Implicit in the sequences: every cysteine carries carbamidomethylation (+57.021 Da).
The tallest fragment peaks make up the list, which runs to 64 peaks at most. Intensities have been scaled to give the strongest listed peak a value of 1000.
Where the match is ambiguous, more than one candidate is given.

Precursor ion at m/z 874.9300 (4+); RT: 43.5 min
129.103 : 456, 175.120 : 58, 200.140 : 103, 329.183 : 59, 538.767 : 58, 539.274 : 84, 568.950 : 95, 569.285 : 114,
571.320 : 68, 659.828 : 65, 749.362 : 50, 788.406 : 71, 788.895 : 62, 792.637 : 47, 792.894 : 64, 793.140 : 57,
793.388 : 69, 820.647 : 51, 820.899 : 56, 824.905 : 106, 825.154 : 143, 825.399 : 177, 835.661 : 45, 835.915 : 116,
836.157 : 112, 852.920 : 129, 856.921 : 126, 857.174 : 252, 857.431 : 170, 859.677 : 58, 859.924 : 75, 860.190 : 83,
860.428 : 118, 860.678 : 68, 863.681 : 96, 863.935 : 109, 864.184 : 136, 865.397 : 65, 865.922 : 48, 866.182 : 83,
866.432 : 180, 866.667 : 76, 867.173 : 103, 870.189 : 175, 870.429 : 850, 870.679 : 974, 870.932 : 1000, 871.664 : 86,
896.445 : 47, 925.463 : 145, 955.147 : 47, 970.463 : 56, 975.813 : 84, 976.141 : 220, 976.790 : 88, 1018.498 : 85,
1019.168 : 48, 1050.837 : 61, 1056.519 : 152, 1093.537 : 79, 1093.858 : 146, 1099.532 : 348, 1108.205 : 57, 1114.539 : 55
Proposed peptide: AKENKFTVREFYYDEKEIEREREEMAR isolated at M+1
Estimated probability: 85%
Other contenders: AKEN(deam)KFTVREFYYDEKEIEREREEMAR (5%)
The extra dalton could be deamidation or an isotope peak.
Formula: C152H235N43O50S
Monoisotopic mass: 3494.6889 Da
Backbone bonds with an ion: 10 of 26
From protein: V-type proton ATPase subunit C 2 (ATP6V1C2, Q8NEY4)
Species: Homo sapiens
Observed mass: 3495.691 Da (M+1 peak)
Order taken from the database: F6-D14, K16-E17, I18-E19, R20-A26
Matched peaks under the best match: 175.120: y_1, 538.767: y_8 2+, 659.828: y_10 2+, 788.406: y_12 2+, 852.920: y_13 2+, 568.950: y_13 3+, 975.813: y_22 3+, 1018.498: y_23 3+, 1056.519: y_24 3+, 792.637: y_24 4+, 1099.532: y_25 3+, 824.905: y_25 4+, 856.921: y_26 4+, 200.140: b_2, 329.183: b_3, 571.320: b_5, 896.445: b_14 2+, 870.189: p-H2O 4+, 870.429: p-NH3 4+, 569.285: y_13 3+ iso1, 792.894: y_24 4+ iso1, 793.140: y_24 4+ iso2, 793.388: y_24 4+ iso3, 825.154: y_25 4+ iso1, 825.399: y_25 4+ iso2, 857.174: y_26 4+ iso1, 857.431: y_26 4+ iso2, 870.679: p-NH3 4+ iso1, 870.932: p-NH3 4+ iso2, 976.141: y_22 3+ iso1

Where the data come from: Source species: Homo sapiens. Protease: trypsin. How were the ions fragmented? By HCD.